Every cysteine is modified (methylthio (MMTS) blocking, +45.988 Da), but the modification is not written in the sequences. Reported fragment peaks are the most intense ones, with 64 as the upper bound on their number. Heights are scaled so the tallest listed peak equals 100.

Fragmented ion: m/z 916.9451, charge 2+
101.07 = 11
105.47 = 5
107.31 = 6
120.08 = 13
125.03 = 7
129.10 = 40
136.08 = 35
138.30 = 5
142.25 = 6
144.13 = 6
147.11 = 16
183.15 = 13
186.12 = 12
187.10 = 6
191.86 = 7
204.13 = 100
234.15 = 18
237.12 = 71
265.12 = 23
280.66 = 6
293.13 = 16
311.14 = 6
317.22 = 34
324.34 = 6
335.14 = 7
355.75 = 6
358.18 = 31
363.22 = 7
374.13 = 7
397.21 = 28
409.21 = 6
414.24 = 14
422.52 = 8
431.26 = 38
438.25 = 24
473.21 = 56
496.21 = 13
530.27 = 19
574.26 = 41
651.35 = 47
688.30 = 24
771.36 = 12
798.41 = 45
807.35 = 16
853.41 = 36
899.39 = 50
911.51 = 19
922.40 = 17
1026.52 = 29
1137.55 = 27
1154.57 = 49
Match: SYADNKQDIFGYNIGK
How sure: very high
Mods: none | Molecular formula: C82H121N21O27 | Precursor mass error: +0.9 ppm | Intensity explained: 50% | Protein match: Uncharacterized protein (PSON_ATCC_30995.1.T0110474, A0A8S1KU80) | Position in protein: 5427-5442 | Order not fixed by the main ion series: S1-K6, G11-Y12
Peak assignments:
m/z 101.07: Q immonium
m/z 120.08: F immonium
m/z 129.10: y1-H2O
m/z 136.08: Y immonium
m/z 147.11: y1
m/z 186.12: y2-H2O
m/z 204.13: y2
m/z 317.22: y3
m/z 335.14: internal GYN
m/z 414.24: y4-NH3
m/z 431.26: y4
m/z 651.35: y6
m/z 798.41: y7
m/z 807.35: b7
m/z 911.51: y8
m/z 922.40: b8
m/z 1026.52: y9
m/z 1137.55: y10-NH3
m/z 1154.57: y10

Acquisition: Sample species: Paramecium triaurelia. The study asks how germline-specific scnRNAs are selected during programmed DNA elimination in Paramecium and identifies Gtsf1 as a Ptiwi09 partner. For the proteomics, 3xFLAG-Ptiwi09-expressing cells and non-transformed control cells near the onset of autogamy were used for anti-FLAG immunoprecipitation. Co-purified proteins were compared by label-free MS: four Ptiwi09 IP replicates against two control IP replicates. The protein sample was treated with trypsin for digestion. Run on LTQ Orbitrap Elite.